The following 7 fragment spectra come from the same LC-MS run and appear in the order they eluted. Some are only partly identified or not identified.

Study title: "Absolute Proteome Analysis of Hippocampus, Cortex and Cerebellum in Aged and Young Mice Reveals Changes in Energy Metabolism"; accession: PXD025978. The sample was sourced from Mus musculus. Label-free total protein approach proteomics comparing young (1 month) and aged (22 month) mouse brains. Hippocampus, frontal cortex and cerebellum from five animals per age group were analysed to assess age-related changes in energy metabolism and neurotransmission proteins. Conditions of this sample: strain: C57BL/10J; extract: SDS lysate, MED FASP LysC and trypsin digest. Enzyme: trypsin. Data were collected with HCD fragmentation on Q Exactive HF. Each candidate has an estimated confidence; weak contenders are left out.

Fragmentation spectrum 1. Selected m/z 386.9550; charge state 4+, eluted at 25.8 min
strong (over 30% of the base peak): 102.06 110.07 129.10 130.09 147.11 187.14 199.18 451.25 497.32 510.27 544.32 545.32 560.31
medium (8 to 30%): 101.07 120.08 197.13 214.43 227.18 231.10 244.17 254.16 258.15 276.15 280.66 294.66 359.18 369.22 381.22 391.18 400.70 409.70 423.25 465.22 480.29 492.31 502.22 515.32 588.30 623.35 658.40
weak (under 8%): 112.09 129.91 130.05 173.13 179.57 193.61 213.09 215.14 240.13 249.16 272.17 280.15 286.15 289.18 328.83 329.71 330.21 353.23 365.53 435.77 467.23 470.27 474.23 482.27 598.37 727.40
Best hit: RFFHETETPRPK
Match confidence: confident, 99%
PTMs: none
Molecular formula: C70H105N21O19
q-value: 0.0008
Peak annotations: 110.07 = immonium H, 129.10 = y1-H2O, 497.32 = y4, 147.11 = y1, 130.09 = y1-NH3, 451.25 = b3, 102.06 = immonium E, 560.31 = a4, 359.18 = b5^2, 244.17 = y2, 409.70 = b6^2, 294.66 = b4^2, 120.08 = immonium F, 400.70 = b6-H2O^2, 423.25 = a3, 588.30 = b4, 465.22 = b7-H2O^2, 480.29 = y4-NH3, 254.16 = internal-PR, 231.10 = internal-ET, 598.37 = y5, 474.23 = b7^2, 727.40 = y6, 213.09 = internal-ET-H2O, 112.09 = immonium R-NH3, 365.53 = y9^3, 286.15 = b4-NH3^2, 249.16 = y4^2

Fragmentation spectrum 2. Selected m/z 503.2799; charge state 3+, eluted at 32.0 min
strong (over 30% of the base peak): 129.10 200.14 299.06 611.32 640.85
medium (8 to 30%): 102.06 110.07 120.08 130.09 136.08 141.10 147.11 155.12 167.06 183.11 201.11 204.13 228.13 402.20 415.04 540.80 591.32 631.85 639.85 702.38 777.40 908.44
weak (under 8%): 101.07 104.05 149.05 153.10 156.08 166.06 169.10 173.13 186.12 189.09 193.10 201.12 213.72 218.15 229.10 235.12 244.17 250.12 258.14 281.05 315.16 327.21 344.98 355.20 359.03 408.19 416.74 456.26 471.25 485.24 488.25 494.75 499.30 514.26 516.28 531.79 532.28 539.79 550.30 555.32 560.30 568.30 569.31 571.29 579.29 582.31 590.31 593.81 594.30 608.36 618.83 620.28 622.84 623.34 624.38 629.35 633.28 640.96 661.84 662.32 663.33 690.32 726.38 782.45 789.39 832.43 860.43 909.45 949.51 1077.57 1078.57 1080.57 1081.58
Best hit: NIVTPRTPPP[Oxidation]SQGK
Match confidence: tentative, 60%
Other candidates: NIVTPRTPP[Oxidation]PSQGK [doubtful, 10%]
The site of the modification is ambiguous.
Peak annotations (top candidate): 200.14 = a2, 640.85 = y12^2, 129.10 = y1-H2O, 611.32 = y6-H2O, 147.11 = y1, 228.13 = b2, 130.09 = y1-NH3, 591.32 = y11^2, 540.80 = y10^2, 204.13 = y2, 631.85 = y12-H2O^2, 183.11 = internal-VT-H2O, 402.20 = y4-NH3, 173.13 = internal-VT-CO, 201.12 = internal-VT, 582.31 = y11-H2O^2, 532.28 = y5, 531.79 = y10-H2O^2, 782.45 = b7, 101.07 = immonium Q, 186.12 = y2-H2O, 514.26 = y5-H2O, 327.21 = b3, 315.16 = y6^2, 456.26 = internal-TPRT, 1081.58 = y10+i, 1080.57 = y10, 726.38 = y7

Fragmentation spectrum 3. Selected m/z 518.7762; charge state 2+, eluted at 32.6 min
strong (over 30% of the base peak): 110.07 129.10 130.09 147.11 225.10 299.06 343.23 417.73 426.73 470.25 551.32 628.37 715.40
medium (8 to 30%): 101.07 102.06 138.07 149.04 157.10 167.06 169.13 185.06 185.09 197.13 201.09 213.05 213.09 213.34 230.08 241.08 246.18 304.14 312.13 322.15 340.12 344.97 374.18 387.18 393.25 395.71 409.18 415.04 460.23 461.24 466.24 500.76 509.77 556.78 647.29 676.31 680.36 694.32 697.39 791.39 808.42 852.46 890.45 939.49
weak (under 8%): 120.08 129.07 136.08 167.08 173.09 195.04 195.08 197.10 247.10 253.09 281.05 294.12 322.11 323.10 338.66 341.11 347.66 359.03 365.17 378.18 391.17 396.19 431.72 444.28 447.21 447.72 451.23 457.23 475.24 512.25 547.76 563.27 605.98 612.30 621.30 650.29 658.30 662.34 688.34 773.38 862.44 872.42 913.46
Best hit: PSHSPSTPVK
Match confidence: confident, 99%
PTMs: none
Molecular formula: C45H73N13O15
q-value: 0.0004
Peak annotations: 147.11 = y1, 110.07 = immonium H, 715.40 = y7, 628.37 = y6, 426.73 = y8^2, 129.10 = y1-H2O, 225.10 = internal-SH, 343.23 = y3, 130.09 = y1-NH3, 417.73 = y8-H2O^2, 470.25 = y9^2, 509.77 = precursor-H2O^2, 676.31 = b7-H2O, 461.24 = y9-H2O^2, 852.46 = y8, 409.18 = b4, 694.32 = b7, 939.49 = y9, 157.10 = a2, 304.14 = b3-H2O, 246.18 = y2, 387.18 = b8-H2O^2, 185.09 = b2, 169.13 = internal-PV-CO, 322.15 = b3, 697.39 = y7-H2O, 197.13 = internal-PV, 167.08 = b2-H2O, 338.66 = b7-H2O^2, 391.17 = b4-H2O, 396.19 = b8^2, 444.28 = y4, 197.10 = internal-SH-CO, 872.42 = b9-H2O, 347.66 = b7^2

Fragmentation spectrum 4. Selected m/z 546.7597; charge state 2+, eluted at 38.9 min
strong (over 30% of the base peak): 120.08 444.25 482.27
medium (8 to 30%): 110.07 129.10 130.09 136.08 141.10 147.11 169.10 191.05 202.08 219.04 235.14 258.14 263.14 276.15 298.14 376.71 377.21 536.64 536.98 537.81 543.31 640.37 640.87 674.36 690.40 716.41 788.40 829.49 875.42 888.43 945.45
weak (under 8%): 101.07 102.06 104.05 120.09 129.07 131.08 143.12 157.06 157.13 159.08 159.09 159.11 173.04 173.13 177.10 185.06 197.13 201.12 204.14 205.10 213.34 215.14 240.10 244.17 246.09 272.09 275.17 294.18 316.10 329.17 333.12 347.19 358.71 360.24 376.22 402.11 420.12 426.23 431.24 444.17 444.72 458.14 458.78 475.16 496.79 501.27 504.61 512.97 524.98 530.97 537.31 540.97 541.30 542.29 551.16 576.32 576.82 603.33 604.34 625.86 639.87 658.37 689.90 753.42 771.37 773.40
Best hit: FGN[Deamidated]DVQHFK
Match confidence: fairly confident, 95%
PTMs: deamidation on N3
Molecular formula: C50H69N13O15
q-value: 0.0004
Peak annotations: 120.08 = immonium F, 129.10 = y1-H2O, 147.11 = y1, 110.07 = immonium H, 130.09 = y1-NH3, 945.45 = y8, 888.43 = y7, 101.07 = immonium Q, 177.10 = a2, 205.10 = b2, 658.37 = y5, 773.40 = y6, 431.24 = y3, 294.18 = y2, 444.72 = y7^2

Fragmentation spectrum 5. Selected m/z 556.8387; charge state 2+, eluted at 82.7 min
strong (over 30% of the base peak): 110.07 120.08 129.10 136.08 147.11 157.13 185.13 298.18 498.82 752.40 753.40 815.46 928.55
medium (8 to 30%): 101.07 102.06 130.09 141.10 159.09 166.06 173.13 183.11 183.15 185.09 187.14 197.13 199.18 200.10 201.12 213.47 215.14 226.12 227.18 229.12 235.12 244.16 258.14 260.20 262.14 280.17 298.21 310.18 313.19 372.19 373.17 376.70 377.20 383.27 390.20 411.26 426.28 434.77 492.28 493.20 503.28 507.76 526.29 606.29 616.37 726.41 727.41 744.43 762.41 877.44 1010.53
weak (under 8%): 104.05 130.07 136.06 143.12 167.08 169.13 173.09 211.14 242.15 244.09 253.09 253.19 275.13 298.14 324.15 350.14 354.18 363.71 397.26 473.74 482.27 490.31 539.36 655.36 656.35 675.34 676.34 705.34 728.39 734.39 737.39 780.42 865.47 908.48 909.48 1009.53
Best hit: ALLAQLIQDK
Match confidence: confident, 99%
PTMs: none
Molecular formula: C50H89N13O15
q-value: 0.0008
Peak annotations: 157.13 = a2, 185.13 = b2, 815.46 = y7, 928.55 = y8, 147.11 = y1, 129.10 = y1-H2O, 390.20 = y3, 744.43 = y6, 313.19 = internal-LAQ, 503.28 = y4, 616.37 = y5, 298.21 = b3, 130.09 = y1-NH3, 727.41 = y6-NH3, 373.17 = y3-NH3, 262.14 = y2, 101.07 = immonium Q, 372.19 = y3-H2O, 363.71 = y6-H2O^2

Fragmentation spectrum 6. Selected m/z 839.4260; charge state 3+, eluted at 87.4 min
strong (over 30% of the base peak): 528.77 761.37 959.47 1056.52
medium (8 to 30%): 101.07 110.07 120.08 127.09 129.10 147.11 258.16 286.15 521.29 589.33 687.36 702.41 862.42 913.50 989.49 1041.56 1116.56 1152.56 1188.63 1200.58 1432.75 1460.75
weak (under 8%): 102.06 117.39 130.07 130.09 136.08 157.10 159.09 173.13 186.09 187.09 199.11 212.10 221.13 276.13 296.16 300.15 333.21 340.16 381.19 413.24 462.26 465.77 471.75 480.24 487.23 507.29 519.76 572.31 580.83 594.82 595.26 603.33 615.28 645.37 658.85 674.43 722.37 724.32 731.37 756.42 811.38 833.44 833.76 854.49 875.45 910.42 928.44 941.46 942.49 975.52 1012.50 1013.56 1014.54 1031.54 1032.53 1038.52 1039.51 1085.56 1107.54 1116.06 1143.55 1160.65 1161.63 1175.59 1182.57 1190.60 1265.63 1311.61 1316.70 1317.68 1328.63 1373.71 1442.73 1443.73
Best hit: unassigned

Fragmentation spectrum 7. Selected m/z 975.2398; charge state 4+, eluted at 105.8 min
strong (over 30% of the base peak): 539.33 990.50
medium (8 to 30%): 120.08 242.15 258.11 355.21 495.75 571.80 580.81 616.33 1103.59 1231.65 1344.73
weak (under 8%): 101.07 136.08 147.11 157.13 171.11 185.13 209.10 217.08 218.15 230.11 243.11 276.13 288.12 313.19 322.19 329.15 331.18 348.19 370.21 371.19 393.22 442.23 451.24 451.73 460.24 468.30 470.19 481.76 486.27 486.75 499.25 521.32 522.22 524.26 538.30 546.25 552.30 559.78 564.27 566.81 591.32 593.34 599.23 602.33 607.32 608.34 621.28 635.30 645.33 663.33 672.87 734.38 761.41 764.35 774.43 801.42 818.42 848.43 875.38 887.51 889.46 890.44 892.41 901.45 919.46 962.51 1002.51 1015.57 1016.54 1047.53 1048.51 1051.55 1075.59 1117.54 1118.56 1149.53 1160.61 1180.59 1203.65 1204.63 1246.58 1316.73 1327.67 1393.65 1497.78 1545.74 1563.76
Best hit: TDLRFQSAAIGALQEASEAYLVGLFEDTNLC[Dioxidation]AIHAK
Match confidence: fairly confident, 85%
PTMs: dioxidation on C31
Molecular formula: C171H269N45O57S
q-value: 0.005
Peak annotations: 539.33 = y5, 990.50 = b9, 580.81 = b11^2, 242.15 = internal-LQ, 1231.65 = b12, 1103.59 = b10, 616.33 = b12^2, 495.75 = b9^2, 355.21 = y3, 1344.73 = b13, 258.11 = internal-QE, 571.80 = b11-H2O^2, 120.08 = immonium F, 919.46 = b8, 460.24 = b8^2, 552.30 = b10^2, 1160.61 = b11, 101.07 = immonium Q, 801.42 = b15^2, 761.41 = b6, 288.12 = internal-EAS, 607.32 = b12-H2O^2, 1563.76 = y14, 329.15 = internal-QEA, 157.13 = internal-AI-CO, 322.19 = internal-AIH, 486.75 = b9-H2O^2, 451.24 = y8^2, 218.15 = y2, 230.11 = internal-SAA, 393.22 = internal-AIHA, 136.08 = immonium Y, 371.19 = internal-LQE, 1393.65 = y12, 185.13 = internal-AI, 1118.56 = b21^2, 217.08 = b2, 370.21 = internal-GALQ, 962.51 = a9, 313.19 = internal-ALQ, 171.11 = internal-IG, 442.23 = internal-ALQE, 672.87 = b13^2, 1545.74 = y14-H2O, 1075.59 = a10, 451.73 = b8-NH3^2, 848.43 = b7, 147.11 = y1, 348.19 = internal-AYL, 468.30 = y4, 1203.65 = a12, 1246.58 = y11, 486.27 = b4, 1002.51 = y9, 1117.54 = y10, 1316.73 = a13, 901.45 = y8, 276.13 = internal-FQ, 209.10 = internal-HA